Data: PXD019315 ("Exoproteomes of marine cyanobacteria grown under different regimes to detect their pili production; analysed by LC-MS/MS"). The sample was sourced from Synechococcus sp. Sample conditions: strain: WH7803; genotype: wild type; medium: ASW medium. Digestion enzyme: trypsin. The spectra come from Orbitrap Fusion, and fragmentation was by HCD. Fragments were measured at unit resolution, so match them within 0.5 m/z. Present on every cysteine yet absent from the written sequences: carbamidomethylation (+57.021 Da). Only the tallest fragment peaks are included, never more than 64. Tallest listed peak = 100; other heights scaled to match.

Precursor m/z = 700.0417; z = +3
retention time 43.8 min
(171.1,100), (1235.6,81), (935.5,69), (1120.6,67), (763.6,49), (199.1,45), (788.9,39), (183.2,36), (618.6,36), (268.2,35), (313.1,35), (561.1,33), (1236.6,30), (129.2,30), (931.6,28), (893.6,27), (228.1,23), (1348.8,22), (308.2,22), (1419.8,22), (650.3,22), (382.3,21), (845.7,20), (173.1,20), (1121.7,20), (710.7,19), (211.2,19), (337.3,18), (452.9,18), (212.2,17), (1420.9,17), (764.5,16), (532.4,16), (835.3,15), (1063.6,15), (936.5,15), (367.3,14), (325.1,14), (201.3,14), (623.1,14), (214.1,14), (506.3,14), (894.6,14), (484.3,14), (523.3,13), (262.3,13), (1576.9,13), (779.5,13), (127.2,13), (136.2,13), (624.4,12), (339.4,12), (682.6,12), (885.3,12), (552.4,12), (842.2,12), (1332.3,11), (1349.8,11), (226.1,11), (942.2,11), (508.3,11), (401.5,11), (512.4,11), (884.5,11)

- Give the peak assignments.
  171.1 = a2, 1235.6 = y12, 935.5 = y9, 1120.6 = y11, 763.6 = y7, 199.1 = b2, 788.9 = y16²⁺, 618.6 = y12²⁺, 313.1 = b3, 561.1 = y11²⁺, 1236.6 = y12 iso1, 893.6 = y18²⁺, 1348.8 = y13, 1419.8 = y14, 650.3 = y6, 382.3 = a4 or y7²⁺, 1121.7 = y11 iso1, 710.7 = y14²⁺, 1420.9 = y14 iso1, 764.5 = y7 iso1, 532.4 = y10²⁺, 1063.6 = y10, 936.5 = y9 iso1, 506.3 = b5-NH3, 523.3 = b5, 262.3 = y2 or b5²⁺, 779.5 = y16-H2O²⁺, 552.4 = a6 or y11-NH3²⁺, 1349.8 = y13 iso1, 884.5 = y18-H2O²⁺

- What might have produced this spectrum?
  VVNPLGVALDGKGDLGTTESR
Assignment confidence: very strong

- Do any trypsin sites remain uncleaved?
  Uncut after K12; total 1.